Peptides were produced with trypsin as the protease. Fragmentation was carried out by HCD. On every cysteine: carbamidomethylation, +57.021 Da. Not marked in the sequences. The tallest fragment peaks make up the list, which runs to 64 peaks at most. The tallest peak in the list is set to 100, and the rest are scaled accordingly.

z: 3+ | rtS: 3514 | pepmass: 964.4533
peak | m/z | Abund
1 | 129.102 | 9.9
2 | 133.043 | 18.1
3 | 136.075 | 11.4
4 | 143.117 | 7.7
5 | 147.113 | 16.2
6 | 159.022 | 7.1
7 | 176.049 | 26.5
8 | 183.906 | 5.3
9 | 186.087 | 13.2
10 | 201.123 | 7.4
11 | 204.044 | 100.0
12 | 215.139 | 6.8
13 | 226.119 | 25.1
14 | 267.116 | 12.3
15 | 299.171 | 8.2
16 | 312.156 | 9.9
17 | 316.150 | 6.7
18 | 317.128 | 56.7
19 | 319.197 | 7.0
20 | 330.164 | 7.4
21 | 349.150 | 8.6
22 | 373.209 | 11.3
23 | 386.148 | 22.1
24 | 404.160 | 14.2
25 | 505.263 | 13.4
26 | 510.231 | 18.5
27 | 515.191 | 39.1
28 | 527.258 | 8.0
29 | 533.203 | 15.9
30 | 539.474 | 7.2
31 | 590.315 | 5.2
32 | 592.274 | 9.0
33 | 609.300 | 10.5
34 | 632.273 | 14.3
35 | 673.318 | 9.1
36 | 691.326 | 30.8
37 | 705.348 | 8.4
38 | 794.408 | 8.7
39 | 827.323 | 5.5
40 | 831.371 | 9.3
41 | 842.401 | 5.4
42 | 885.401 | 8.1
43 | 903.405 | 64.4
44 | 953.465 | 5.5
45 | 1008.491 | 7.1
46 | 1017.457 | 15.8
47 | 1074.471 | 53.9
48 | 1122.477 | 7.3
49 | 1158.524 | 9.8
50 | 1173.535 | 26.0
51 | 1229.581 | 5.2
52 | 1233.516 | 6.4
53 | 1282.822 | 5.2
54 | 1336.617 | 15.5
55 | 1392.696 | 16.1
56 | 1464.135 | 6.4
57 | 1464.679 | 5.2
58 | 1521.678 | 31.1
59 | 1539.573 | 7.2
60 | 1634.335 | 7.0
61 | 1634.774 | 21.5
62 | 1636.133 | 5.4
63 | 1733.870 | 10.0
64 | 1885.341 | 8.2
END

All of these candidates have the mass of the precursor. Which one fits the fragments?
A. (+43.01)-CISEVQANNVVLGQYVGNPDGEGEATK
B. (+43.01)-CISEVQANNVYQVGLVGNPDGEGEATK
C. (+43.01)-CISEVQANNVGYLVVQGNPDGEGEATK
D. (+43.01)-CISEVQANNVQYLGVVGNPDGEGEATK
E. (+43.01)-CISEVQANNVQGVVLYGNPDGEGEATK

The answer is A.

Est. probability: 99%
Explained peaks: 129.102 y1-18, 133.043 imm(C(cam)), 136.075 imm(Y), 147.113 y1, 176.049 a1, 186.087 int. AN, 201.123 int. IS, 204.044 b1, 299.171 int. VQA, 312.156 int. ISE-18, 316.150 int. SEV, 317.128 b2, 319.197 y3, 330.164 int. ISE, 349.150 int. GQY, 386.148 b3-18, 404.160 b3, 505.263 y5, 515.191 b4-18, 533.203 b4, 632.273 b5, 673.318 y7-18, 691.326 y7, 831.371 b7, 885.401 y9-18, 903.405 y9, 1017.457 y10, 1074.471 y11, 1158.524 b10, 1173.535 y12, 1336.617 y13, 1464.679 y14, 1521.678 y15, 1634.774 y16